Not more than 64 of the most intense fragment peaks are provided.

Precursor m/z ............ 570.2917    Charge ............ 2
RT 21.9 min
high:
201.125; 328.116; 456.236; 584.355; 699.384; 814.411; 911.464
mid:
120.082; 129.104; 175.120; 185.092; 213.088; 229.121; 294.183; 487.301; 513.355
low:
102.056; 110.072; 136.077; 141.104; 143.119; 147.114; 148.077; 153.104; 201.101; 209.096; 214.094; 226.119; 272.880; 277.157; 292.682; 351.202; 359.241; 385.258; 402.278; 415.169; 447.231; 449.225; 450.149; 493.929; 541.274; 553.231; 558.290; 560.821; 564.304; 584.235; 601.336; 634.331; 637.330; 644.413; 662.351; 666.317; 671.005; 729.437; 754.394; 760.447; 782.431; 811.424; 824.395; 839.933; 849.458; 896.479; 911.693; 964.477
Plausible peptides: {"DIPDDPGALAR": "very strong"}
PTMs: none; Formula: C48H78N14O18; Monoisotopic mass: 1138.5619 Da; Precursor error: +6.1 ppm; Share of listed intensity explained: 77%; Protein match: endopeptidase La (C3Y92_19745, A0A4P6HT51); Position in protein: 26-36
Matched peaks: 175.120 is y1 | 185.092 is PD-CO internal | 201.125 is a2 | 213.088 is PD internal | 226.119 is PGA internal | 229.121 is b2 | 292.682 is y6^2+ | 328.116 is PDD internal | 359.241 is y3 | 447.231 is y9-H2O^2+ | 456.236 is y9^2+ | 487.301 is y5 | 553.231 is PDDPGA internal | 584.355 is y6 | 699.384 is y7 | 814.411 is y8 | 911.464 is y9

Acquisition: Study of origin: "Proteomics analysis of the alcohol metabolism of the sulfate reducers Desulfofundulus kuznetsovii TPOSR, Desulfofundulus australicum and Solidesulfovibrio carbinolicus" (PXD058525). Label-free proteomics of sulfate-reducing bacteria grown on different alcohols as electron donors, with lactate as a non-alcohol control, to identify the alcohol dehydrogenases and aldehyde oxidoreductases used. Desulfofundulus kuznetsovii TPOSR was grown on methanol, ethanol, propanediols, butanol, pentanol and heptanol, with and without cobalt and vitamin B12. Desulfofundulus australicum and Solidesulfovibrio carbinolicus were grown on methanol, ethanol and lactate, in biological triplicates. Protein cleavage by trypsin. How were the spectra acquired? On Orbitrap Exploris 480, using HCD.